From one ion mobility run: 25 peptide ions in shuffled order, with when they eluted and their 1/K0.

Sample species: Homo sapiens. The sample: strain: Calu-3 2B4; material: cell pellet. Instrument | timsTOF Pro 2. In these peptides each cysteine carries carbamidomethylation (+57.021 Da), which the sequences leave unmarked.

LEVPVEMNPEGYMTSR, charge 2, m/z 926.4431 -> 1/K0 1.132, RT 43.1 min
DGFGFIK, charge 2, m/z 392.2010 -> 1/K0 0.743, RT 36.5 min
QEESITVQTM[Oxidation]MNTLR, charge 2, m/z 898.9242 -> 1/K0 1.089, RT 32.5 min
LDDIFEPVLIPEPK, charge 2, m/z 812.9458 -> 1/K0 1.063, RT 49.8 min
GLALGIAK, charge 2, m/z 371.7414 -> 1/K0 0.754, RT 27.1 min
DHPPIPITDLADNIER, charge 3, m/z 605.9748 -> 1/K0 0.800, RT 42.1 min
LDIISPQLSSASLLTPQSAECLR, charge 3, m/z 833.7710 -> 1/K0 0.974, RT 49.4 min
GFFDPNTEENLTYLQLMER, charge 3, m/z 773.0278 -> 1/K0 0.997, RT 51.2 min
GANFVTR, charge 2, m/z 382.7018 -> 1/K0 0.736, RT 12.8 min
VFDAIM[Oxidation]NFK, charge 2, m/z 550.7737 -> 1/K0 0.878, RT 35.5 min
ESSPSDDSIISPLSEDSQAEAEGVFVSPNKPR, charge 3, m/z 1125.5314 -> 1/K0 1.239, RT 43.0 min
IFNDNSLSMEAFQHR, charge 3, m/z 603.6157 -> 1/K0 0.884, RT 37.2 min
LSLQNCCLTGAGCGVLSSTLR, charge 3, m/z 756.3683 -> 1/K0 1.019, RT 42.7 min
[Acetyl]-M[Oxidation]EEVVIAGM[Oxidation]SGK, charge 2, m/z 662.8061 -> 1/K0 1.004, RT 30.7 min
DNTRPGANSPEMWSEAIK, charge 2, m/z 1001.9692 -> 1/K0 1.159, RT 33.2 min
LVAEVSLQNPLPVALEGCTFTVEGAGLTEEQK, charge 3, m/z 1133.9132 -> 1/K0 1.267, RT 52.5 min
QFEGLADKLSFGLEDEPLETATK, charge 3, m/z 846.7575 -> 1/K0 0.985, RT 46.6 min
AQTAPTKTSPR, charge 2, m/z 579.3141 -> 1/K0 0.959, RT 23.1 min
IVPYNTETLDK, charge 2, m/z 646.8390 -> 1/K0 0.936, RT 26.9 min
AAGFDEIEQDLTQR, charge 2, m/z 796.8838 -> 1/K0 1.068, RT 41.4 min
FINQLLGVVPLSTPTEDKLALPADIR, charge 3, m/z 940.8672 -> 1/K0 1.039, RT 51.9 min
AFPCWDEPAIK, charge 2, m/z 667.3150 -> 1/K0 0.950, RT 39.3 min
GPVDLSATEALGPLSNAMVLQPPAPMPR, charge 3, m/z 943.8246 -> 1/K0 1.051, RT 52.8 min
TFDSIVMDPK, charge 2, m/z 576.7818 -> 1/K0 0.922, RT 34.2 min
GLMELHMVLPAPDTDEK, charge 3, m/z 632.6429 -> 1/K0 0.846, RT 42.7 min